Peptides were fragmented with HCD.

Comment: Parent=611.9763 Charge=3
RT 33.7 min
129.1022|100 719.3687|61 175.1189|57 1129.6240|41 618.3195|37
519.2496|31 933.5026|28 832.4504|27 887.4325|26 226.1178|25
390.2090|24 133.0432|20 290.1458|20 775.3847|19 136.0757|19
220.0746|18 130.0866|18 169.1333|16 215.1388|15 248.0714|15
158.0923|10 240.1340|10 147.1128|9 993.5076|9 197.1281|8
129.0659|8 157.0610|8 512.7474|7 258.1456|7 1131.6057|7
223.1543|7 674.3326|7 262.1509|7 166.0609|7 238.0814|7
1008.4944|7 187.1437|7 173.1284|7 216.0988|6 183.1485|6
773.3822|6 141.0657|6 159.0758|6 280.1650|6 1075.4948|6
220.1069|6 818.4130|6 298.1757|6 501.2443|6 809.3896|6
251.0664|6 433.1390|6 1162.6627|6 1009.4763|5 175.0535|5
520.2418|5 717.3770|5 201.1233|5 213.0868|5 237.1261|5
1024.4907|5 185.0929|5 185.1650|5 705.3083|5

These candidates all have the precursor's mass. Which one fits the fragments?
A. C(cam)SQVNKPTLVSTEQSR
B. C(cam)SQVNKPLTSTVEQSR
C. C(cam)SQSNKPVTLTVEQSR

Chosen: C (C(cam)SQSNKPVTLTVEQSR).

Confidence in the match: 0.99
Peak annotations: 719.3687 is y6 | 175.1189 is y1 | 1129.6240 is y10 | 618.3195 is y5 | 519.2496 is y4 | 933.5026 is y8 | 832.4504 is y7 | 390.2090 is y3 | 133.0432 is a1 | 220.0746 is a2 | 169.1333 is internal-PV-CO | 215.1388 is internal-TL | 248.0714 is b2 | 158.0923 is y1-NH3 | 197.1281 is internal-PV | 262.1509 is y2 | 187.1437 is internal-TL-CO | 173.1284 is internal-VT-CO | 216.0988 is internal-SQ | 280.1650 is internal-PVT-H2O | 298.1757 is internal-PVT | 501.2443 is y4-H2O | 201.1233 is internal-VT